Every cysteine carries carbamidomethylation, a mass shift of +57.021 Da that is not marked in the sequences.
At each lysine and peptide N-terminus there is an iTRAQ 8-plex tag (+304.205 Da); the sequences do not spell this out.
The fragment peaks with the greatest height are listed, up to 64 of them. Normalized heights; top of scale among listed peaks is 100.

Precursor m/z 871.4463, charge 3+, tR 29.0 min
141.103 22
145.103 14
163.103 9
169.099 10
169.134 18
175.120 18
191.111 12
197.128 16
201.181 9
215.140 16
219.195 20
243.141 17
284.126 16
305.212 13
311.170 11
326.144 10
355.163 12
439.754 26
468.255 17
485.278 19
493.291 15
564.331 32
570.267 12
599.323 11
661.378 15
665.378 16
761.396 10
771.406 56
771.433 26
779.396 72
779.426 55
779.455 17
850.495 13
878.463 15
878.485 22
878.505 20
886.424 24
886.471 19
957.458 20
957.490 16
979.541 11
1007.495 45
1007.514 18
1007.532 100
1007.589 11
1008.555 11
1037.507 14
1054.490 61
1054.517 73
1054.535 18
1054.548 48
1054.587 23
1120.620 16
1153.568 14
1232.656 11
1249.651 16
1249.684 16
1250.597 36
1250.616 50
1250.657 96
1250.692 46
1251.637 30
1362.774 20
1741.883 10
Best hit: STATNVEIELPVPADATNPNVR, probability 99%
Monoisotopic mass: 2611.3760 Da
Precursor mass error: -22.5 ppm
Explained intensity: 45%
Bonds covered: 17 of 21
Observed mass: 2611.317 Da
Ions assigned:
y1: 175.12
y4^2: 243.14
internal PAD: 284.13
tag ion: 305.21
internal PNV: 311.17
internal NPN: 326.14
internal PADA: 355.16
y4-NH3: 468.26
y4: 485.28
b2: 493.29
b3: 564.33
y5: 599.32
b4: 665.38
b5-H2O: 761.40
y7: 771.41
b5: 779.43
a6: 850.50
b6: 878.49
y8: 886.42
y9: 957.49
a7: 979.54
b7: 1007.53
y10-NH3: 1037.51
y10: 1054.54
b8: 1120.62
y11: 1153.57
b9-NH3: 1232.66
b9: 1249.65
y12: 1250.66
b10: 1362.77

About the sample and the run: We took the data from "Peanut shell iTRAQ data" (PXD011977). Biological source: Arachis hypogaea. Experimental condition: run type: fraction series; material: shell; extract: high-pH reversed-phase peptide fraction; itraq channels: mixed treatment conditions. The digest was prepared with trypsin. The instrument was TripleTOF 5600.